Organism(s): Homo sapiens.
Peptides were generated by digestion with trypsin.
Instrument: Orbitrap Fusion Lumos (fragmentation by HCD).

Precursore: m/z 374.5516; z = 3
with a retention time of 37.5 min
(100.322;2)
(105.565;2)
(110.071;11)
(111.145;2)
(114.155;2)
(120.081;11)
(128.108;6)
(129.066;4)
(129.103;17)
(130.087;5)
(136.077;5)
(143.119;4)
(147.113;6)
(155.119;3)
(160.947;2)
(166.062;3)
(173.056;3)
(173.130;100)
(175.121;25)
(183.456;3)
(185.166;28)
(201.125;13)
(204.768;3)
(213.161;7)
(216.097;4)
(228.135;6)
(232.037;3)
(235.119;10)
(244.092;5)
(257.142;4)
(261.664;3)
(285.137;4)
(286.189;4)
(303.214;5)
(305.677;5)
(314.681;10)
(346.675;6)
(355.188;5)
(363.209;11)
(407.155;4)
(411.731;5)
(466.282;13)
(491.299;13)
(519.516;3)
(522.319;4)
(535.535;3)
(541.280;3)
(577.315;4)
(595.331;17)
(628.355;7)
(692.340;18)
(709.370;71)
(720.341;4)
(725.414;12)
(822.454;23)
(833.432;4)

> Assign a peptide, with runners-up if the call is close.
SIVLNEYKR
Reliability: 99%

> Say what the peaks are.
y(1) 175.121, y(2) 303.214, y(3) 466.282, y(4) 595.331, y(5) 709.370, y(5)++ 355.188, y(6) 822.454, y(6)++ 411.731, b(2) 201.125, y(2)-NH3 286.189, y(4)-H2O 577.315, y(5)-NH3 692.340, y(5)-NH3++ 346.675, a(2) 173.130, internal IV-CO 185.166, internal IV 213.161, internal LN 228.135, immonium Y 136.077